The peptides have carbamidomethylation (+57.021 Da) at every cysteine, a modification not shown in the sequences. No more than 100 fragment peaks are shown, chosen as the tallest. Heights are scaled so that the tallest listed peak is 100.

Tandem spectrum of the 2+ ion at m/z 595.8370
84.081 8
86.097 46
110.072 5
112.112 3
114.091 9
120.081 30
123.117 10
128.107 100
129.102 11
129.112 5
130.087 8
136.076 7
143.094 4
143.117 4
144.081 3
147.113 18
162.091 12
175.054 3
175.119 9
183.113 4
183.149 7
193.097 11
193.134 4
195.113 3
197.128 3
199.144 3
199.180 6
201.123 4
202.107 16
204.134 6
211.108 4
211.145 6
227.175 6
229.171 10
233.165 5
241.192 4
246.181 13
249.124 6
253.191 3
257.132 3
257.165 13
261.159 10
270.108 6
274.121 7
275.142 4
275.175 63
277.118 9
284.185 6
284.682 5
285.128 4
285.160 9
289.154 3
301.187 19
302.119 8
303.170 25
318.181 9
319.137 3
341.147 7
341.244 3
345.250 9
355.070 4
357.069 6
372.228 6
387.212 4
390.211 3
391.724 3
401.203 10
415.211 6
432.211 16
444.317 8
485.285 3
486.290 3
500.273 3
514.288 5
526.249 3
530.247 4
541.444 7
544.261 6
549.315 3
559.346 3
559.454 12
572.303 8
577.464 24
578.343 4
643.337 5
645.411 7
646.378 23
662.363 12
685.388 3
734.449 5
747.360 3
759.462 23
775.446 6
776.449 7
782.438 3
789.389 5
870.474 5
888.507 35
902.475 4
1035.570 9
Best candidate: [Acetyl]-LFEISDVVVK
Certainty: 85%
Other candidates: anything else, 15%
Formula: C56H91N11O17
Precursor mass error: +0.0 ppm
Share of listed intensity explained: 53%
Bonds covered: 9 of 9
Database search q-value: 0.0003
From protein: Phenylalanine--tRNA ligase beta subunit (Farsb, Q9WUA2)
Position in protein: 474-483
Neutral mass: 1189.659 Da
Peaks accounted for: y_1+ (147.113), y_2+ (246.181), y_3+ (345.250), y_4+ (444.317), y_5+ (559.346), y_6+ (646.378), y_7+ (759.462), y_8+ (888.507), y_9+ (1035.570), b_2+ (303.170), b_3+ (432.211), b_6+ (747.360), y_1-H2O+ (129.102), y_1-NH3+ (130.087), b_2-H2O+ (285.160), a_1+ (128.107), a_2+ (275.175), internal IS-H2O (183.113), internal VV (199.144), internal IS (201.123), internal FE-CO (249.124), internal FE (277.118), internal SDVV (401.203), imm. K-NH3 (84.081), imm. L/I (86.097), imm. F (120.081), a_1+ isotope (129.112)

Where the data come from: The sample originates from Mus musculus. Sample conditions: strain: C57BL/6; material: jejunum enterocytes. Cleavage enzyme: trypsin. Which fragmentation method? HCD.